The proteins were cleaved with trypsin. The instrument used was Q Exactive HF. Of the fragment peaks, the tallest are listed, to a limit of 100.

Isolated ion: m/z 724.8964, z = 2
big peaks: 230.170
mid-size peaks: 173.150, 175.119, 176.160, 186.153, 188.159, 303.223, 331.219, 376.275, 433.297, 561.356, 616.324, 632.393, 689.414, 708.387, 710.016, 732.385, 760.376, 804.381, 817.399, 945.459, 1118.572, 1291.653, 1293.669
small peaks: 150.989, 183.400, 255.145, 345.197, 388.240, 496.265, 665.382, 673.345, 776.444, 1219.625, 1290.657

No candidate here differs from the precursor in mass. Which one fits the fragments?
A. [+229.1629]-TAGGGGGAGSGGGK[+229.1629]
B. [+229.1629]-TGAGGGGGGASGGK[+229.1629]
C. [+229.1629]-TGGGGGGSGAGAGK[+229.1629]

(C)
A count of matched b and y ions gives 4 for A, 5 for B and 14 for C.

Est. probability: 99%
Peak annotations: 230.170 (tag ion), 303.223 (a1), 331.219 (b1), 376.275 (y1), 388.240 (b2), 433.297 (y2), 561.356 (y4), 616.324 (b6), 632.393 (y5), 673.345 (b7), 689.414 (y6), 732.385 (a8), 760.376 (b8), 776.444 (y7), 817.399 (b9), 945.459 (b11), 1118.572 (y13)